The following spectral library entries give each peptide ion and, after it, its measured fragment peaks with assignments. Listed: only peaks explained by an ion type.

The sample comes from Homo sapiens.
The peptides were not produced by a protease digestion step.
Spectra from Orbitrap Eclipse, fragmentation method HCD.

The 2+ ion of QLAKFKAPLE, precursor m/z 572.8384
120.08(14%) <immonium F>
214.15(39%) <a2>
224.14(13%) <b2-H2O>
242.15(20%) <b2>
261.14(14%) <y2>
358.20(46%) <y3>
429.23(17%) <y4>
434.26(10%) <b8-NH3^2>
490.31(25%) <b9-H2O^2>
490.80(25%) <b9-H2O^2 M+1>
563.83(100%) <precursor-H2O^2>
704.39(22%) <y6>
769.46(10%) <b7-H2O>
770.45(18%) <b7-NH3>
832.49(15%) <y7>
903.52(36%) <y8>
How sure: very high